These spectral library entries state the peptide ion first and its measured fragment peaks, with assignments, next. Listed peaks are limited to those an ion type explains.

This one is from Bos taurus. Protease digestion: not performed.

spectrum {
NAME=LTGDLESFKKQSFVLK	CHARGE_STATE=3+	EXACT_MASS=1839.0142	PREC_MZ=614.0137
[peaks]
129.1019 ... 26 y(1)-H2O
187.1436 ... 76 a(2)
215.1385 ... 53 b(2)
260.1959 ... 15 y(2)
849.5170 ... 18 y(7)
1211.7119 ... 46 y(10)
1340.7473 ... 47 y(11)
1453.8370 ... 94 y(12)
1552.8391 ... 12 a(14)
1568.8666 ... 50 y(13)
1580.8198 ... 23 b(14)
1607.8735 ... 27 y(14)-H2O
1625.8853 ... 999 y(14)
1708.9244 ... 55 y(15)-H2O
1726.9325 ... 872 y(15)
}
Posterior probability: 0.99

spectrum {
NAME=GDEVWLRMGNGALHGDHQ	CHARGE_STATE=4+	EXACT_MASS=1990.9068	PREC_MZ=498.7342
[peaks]
101.0707 ... 51 immonium Q
102.0547 ... 92 immonium E
104.0523 ... 25 immonium M
110.0710 ... 131 immonium H
130.0492 ... 76 y(1)-NH3
145.0602 ... 68 a(2)
147.0756 ... 101 y(1)
159.0911 ... 57 immonium W
173.0553 ... 145 b(2)
201.1226 ... 96 EV-CO internal
217.0811 ... 45 DE-CO internal
229.1179 ... 16 EV internal
245.0754 ... 26 DE internal
284.0865 ... 18 b(3)-H2O
284.1345 ... 33 y(2)
302.0966 ... 96 b(3)
310.1132 ... 26 HGD internal
417.6944 ... 26 y(8)++
438.1714 ... 13 y(4)-H2O
447.1721 ... 20 HGDH internal
456.1816 ... 87 y(4)
593.2399 ... 269 y(5)
706.3235 ... 109 y(6)
1292.5819 ... 64 y(12)
1405.6742 ... 293 y(13)
1574.7278 ... 195 y(14)-NH3
1591.7491 ... 999 y(14)
1690.8154 ... 239 y(15)
1801.8483 ... 109 y(16)-H2O
1819.8508 ... 115 y(16)
}
Posterior probability: 0.99

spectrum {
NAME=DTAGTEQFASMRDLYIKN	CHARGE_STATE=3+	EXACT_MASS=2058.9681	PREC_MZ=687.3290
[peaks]
101.0704 ... 56 immonium Q
102.0547 ... 81 immonium E
120.0801 ... 359 immonium F
129.0653 ... 46 AG internal
133.0601 ... 63 y(1)
136.0753 ... 371 immonium Y
159.0757 ... 42 GT internal
173.0913 ... 40 TA internal
189.0862 ... 441 a(2)
199.0705 ... 389 b(2)-H2O
217.0811 ... 243 b(2)
242.1849 ... 100 IK internal
244.1283 ... 52 y(2)-NH3
258.1073 ... 47 EQ internal
261.1546 ... 247 y(2)
270.1074 ... 282 b(3)-H2O
288.1180 ... 38 b(3)
374.2384 ... 50 y(3)
557.2166 ... 38 b(6)-H2O
798.8970 ... 42 y(13)-H2O++
849.9065 ... 46 y(14)-NH3++
877.9306 ... 59 y(15)-H2O++
922.4478 ... 127 y(16)++
1139.5883 ... 54 y(9)
1210.6234 ... 181 y(10)
1357.6960 ... 242 y(11)
1485.7410 ... 228 y(12)
1614.7948 ... 212 y(13)
1715.8324 ... 204 y(14)
1755.8315 ... 261 y(15)-NH3
1772.8563 ... 999 y(15)
1825.8842 ... 322 y(16)-H2O
1843.8878 ... 602 y(16)
}
Posterior probability: 0.99

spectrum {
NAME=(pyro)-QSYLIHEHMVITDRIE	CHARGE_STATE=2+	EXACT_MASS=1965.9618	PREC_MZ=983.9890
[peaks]
475.2175 ... 12 b(4)
633.3193 ... 10 y(5)
725.3606 ... 14 b(6)
845.4721 ... 10 y(7)
854.4042 ... 20 b(7)
976.5102 ... 15 y(8)
991.4598 ... 11 b(8)
1113.5677 ... 32 y(9)
1221.5697 ... 11 b(10)
1242.6104 ... 30 y(10)
1334.6510 ... 12 b(11)
1379.6685 ... 90 y(11)
1492.7568 ... 21 y(12)
1819.9059 ... 16 b(15)
1966.9611 ... 999 precursor
}
Posterior probability: 0.99

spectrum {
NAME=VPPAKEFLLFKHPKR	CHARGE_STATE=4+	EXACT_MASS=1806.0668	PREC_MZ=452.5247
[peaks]
110.0711 ... 11 immonium H
120.0805 ... 18 immonium F
141.1018 ... 14 PA-CO internal
169.0969 ... 13 PA internal
169.1332 ... 60 a(2)
175.1184 ... 19 y(1)
197.1279 ... 34 b(2)
200.6363 ... 14 y(3)++
400.2654 ... 84 y(3)
537.3238 ... 113 y(4)
665.4196 ... 37 y(5)
670.3542 ... 18 PPAKEF internal
686.3861 ... 14 PAKEFL internal
812.4852 ... 79 y(6)
925.5692 ... 101 y(7)
1038.6581 ... 41 y(8)
1185.7273 ... 45 y(9)
1296.7523 ... 11 y(10)-H2O
1314.7645 ... 79 y(10)
1442.8573 ... 154 y(11)
1513.8958 ... 173 y(12)
1593.9329 ... 36 y(13)-NH3
1610.9453 ... 993 y(13)
1689.9906 ... 18 y(14)-H2O
1707.9987 ... 999 y(14)
}
Posterior probability: 0.99